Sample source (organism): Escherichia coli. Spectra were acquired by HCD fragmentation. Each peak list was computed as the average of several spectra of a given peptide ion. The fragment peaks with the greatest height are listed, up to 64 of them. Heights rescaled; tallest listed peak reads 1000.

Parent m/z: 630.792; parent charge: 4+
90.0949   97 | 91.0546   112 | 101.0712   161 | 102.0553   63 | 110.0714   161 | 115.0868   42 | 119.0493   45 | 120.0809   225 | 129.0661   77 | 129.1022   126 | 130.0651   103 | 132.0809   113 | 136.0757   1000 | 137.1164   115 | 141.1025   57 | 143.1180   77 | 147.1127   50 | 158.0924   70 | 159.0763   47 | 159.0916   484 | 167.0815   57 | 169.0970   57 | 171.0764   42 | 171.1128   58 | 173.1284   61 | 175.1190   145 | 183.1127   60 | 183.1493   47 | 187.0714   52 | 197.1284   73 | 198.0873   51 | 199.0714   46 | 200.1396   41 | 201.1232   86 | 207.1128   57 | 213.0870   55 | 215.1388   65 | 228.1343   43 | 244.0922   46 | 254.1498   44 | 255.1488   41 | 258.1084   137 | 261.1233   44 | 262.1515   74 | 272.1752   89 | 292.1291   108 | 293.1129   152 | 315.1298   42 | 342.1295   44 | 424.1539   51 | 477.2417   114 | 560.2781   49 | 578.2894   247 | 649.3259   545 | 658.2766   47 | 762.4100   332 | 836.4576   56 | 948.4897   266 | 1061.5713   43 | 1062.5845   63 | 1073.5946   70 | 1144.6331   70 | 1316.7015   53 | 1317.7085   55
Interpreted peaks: {"y1": 175.1190, "y2": 262.1515, "y4": 477.2417, "y5": 578.2894, "y6": 649.3259, "y7": 762.4100, "y8": 948.4897, "y9": 1061.5713, "b2": 129.0661, "b3": 292.1291, "y1-NH3": 158.0924, "y5-H2O": 560.2781, "a2": 101.0712, "internal-EN": 244.0922, "internal-QE": 258.1084, "internal-YE": 293.1129, "internal-ENA": 315.1298, "Imm-E": 102.0553, "Imm-Y": 136.0757, "Imm-W": 159.0916}
Leading candidate: GAYEM[+15.9949]AYSQQENALWLATSQSR 75%; else GAYEM[+15.9949]AYSQQENALWIATSQSR 15%